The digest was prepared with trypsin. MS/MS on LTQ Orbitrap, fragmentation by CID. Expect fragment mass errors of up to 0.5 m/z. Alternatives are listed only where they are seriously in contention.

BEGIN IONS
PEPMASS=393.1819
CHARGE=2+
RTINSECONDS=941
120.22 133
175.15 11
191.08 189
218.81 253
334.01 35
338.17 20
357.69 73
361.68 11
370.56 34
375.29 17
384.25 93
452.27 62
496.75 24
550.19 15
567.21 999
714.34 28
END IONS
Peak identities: 175.15 y1; 567.21 y5; 218.81 b2; 191.08 a2; 384.25 precursor-H2O²⁺
Ranking: {"MSAYTGR": 0.80, "something else": 0.20}